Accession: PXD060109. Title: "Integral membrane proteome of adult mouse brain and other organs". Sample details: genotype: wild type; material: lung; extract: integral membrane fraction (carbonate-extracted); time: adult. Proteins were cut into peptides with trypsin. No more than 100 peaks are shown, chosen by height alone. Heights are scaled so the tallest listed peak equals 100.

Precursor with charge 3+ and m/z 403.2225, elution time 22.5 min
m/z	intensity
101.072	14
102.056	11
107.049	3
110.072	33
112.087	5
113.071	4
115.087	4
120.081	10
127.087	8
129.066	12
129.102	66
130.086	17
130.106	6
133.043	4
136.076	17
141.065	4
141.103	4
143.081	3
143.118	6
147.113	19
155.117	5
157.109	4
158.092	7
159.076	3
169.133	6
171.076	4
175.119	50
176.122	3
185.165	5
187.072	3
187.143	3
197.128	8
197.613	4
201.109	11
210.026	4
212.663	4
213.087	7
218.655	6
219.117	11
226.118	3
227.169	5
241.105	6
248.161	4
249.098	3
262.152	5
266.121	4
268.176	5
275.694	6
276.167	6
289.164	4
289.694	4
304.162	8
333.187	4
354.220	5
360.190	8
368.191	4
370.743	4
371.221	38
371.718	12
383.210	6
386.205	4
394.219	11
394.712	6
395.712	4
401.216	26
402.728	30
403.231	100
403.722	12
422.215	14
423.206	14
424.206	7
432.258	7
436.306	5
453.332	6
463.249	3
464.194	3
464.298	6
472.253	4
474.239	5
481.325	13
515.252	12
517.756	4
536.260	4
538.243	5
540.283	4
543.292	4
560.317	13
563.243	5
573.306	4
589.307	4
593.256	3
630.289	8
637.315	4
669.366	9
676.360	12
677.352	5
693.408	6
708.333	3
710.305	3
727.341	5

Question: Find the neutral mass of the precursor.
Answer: Taking the proton mass 1.00728 off the m/z and then multiplying by 3 gives 1206.646 Da.

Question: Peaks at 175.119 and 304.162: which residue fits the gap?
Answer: The gap comes to 129.043. The residue that fits is glutamate (E), residue mass 129.043.

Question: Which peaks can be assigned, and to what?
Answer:
175.119 → y1 +R
304.162 → y2 +E
401.216 → y3 +P
201.109 → y3^2+
515.252 → y4 +N
630.289 → y5 +D
727.341 → y6 +P
540.283 → y9^2+ +RPV
481.325 → b4
289.694 → b5^2+ +P
693.408 → b6 +D
157.109 → y1-H2O
158.092 → y1-NH3
383.210 → y3-H2O
710.305 → y6-NH3
268.176 → b2-NH3
464.298 → b4-NH3
453.332 → a4
102.056 → imm. E
112.087 → imm. R-NH3
176.122 → y1 M+1

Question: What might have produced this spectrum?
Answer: KRPVPDNPER
Chance of being right: 99%
Alternative assignments: none

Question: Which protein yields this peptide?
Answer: Erythroid membrane-associated protein (Ermap, Q9JLN5), residues 357 to 366.

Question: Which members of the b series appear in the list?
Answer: b4, b5 and b6.

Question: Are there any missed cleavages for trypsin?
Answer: It contains 1, located after K1.

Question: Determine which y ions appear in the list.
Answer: y1, y2, y3, y4, y5, y6 and y9.